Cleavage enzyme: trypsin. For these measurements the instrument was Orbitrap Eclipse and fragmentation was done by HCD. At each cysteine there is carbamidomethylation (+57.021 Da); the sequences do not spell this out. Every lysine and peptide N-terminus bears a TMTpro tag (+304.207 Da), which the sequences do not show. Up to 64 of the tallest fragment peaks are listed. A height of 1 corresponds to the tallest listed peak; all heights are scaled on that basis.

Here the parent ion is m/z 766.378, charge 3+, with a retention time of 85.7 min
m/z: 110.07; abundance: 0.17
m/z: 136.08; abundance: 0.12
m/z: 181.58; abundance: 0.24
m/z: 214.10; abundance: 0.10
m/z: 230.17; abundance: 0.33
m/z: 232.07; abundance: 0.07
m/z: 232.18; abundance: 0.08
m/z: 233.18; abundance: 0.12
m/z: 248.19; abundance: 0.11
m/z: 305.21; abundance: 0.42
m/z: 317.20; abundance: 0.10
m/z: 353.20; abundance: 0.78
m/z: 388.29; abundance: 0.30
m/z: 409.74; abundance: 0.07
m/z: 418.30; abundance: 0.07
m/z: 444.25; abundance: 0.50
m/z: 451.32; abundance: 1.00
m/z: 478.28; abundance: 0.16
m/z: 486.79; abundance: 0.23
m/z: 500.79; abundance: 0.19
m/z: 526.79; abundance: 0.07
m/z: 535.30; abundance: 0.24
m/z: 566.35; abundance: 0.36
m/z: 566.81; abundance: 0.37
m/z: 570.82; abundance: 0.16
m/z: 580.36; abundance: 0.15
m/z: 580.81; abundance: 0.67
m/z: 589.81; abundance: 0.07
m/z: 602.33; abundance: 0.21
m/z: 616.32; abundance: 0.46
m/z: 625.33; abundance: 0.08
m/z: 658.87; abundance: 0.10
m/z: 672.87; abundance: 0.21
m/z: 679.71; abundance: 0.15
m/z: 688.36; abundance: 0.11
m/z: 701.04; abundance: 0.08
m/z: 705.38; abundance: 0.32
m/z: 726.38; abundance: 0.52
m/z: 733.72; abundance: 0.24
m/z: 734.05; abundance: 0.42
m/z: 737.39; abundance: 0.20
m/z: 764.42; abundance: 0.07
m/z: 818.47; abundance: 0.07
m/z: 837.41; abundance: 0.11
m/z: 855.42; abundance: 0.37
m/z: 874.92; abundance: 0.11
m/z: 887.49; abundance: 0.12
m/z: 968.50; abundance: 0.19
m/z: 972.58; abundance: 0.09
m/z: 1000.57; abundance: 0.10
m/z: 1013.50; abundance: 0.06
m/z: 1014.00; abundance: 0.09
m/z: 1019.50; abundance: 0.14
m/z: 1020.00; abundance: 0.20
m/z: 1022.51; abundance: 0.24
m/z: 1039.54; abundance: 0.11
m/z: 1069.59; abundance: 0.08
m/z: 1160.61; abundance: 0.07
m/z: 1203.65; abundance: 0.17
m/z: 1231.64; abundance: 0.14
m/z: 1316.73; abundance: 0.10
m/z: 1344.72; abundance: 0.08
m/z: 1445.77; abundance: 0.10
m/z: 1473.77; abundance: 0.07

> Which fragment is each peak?
451.32 -> y1, 566.35 -> y2, 726.38 -> y3, 855.42 -> y4, 968.50 -> y5, 1039.54 -> y6, 705.38 -> b3, 353.20 -> b3++, 818.47 -> b4, 409.74 -> b4++, 837.41 -> y4-H2O, 1022.51 -> y6-NH3, 688.36 -> b3-NH3, 887.49 -> b5-H3PO4, 444.25 -> b5-H3PO4++, 1000.57 -> b6-H3PO4, 500.79 -> b6-H3PO4++, 1160.61 -> b7-H3PO4, 580.81 -> b7-H3PO4++, 1231.64 -> b8-H3PO4, 616.32 -> b8-H3PO4++, 1344.72 -> b9-H3PO4, 672.87 -> b9-H3PO4++, 1473.77 -> b10-H3PO4, 737.39 -> b10-H3PO4++, 874.92 -> b12-H3PO4++, 733.72 -> p-H3PO4+++, 232.07 -> internal CA, 305.21 -> tag ion, 734.05 -> p-H3PO4+++ iso1

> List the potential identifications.
#1 REDIS[Phospho]LCALECDK | very high

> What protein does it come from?
Acyl-CoA synthetase (PF3D7_1200700, Q8I638), residues 243 to 255.

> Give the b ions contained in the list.
b3 and b4.

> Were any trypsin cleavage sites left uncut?
Yes, 1: after R1.